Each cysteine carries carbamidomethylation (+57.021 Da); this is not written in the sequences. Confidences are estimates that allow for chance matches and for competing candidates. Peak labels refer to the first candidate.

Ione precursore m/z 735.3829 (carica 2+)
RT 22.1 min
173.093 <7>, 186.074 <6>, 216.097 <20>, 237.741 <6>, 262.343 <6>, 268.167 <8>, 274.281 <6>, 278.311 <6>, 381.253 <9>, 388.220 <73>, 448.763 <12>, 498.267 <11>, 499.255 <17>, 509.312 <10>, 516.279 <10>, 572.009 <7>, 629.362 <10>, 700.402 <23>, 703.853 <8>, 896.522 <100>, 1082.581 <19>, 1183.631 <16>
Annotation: 173.093 is b_2 | 216.097 is TN internal | 268.167 is PVA internal | 381.253 is PVAL internal | 388.220 is y_4 | 448.763 is y_9²⁺ | 498.267 is y_5-H2O | 499.255 is y_5-NH3 | 509.312 is PVALQ internal | 516.279 is y_5 | 629.362 is y_6 | 700.402 is y_7 | 896.522 is y_9 | 1082.581 is y_11 | 1183.631 is y_12
Shortlist:
  ATNTGEPVALQPSGK, 0.99
PTMs: none
Molecular formula: C62H104N18O23
Calculated mass: 1468.7522 Da
Error: -0.6 ppm
Backbone bonds with an ion: 8 of 14
Precursor neutral mass: 1468.751 Da
Residues whose order the peaks leave open: A1-T2, G5-E6, P7-V8, P12-K15

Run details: Peptides were produced with trypsin as the protease. Acquisition details: instrument Q Exactive HF, fragmentation HCD.